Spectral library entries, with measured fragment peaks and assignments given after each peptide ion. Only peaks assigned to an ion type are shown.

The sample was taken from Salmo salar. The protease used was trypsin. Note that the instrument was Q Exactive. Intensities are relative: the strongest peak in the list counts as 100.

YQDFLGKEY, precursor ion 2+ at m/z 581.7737
275.102	66	b2-17
292.129	81	b2
293.112	94	y2-18
315.166	60	int(GKE)
376.185	43	int(DFL)
391.160	27	int(QDF)
407.158	52	b3
428.248	51	int(LGKE)
439.215	37	y3
446.276	18	int(FLGK)
496.238	100	y4
609.323	22	y5
756.390	20	y6
853.402	10	y7-18
871.417	30	y7
981.463	8	b8
982.459	20	y8-17
Estimated probability: 99%

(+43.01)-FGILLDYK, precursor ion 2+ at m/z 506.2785
163.086	71	a1
191.081	32	b1
248.102	43	b2
284.196	20	int(GIL)
292.165	11	y2-18
310.176	100	y2
333.192	13	a3
342.202	39	int(LLD)
361.186	10	b3
392.182	3	int(LDY)
407.188	4	y3-18
425.202	38	y3
538.286	38	y4
651.370	65	y5
764.454	8	y6
821.477	37	y7
Estimated probability: 90%

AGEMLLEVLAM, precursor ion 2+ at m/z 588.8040
150.058	100	y1
221.096	49	y2
258.108	42	b3
318.112	15	int(GEM)
324.190	7	int(LEV-18)
342.201	30	int(LEV)
389.148	24	b4
502.233	26	b5
615.312	10	b6
744.354	26	b7
843.419	7	b8
Estimated probability: 99%

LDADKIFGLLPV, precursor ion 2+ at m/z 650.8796
201.123	5	a2
215.139	100	y2
229.118	4	b2
318.182	6	int(IFG)
328.222	3	y3
357.213	1	int(DKI)
415.182	3	b4
431.265	5	int(IFGL)
525.268	3	b5-18
543.279	4	b5
628.365	2	a6
638.354	5	b6-18
656.364	6	b6
803.427	1	b7
860.445	4	b8
955.529	3	b9-18
973.540	8	b9
1086.623	3	b10
Estimated probability: 99%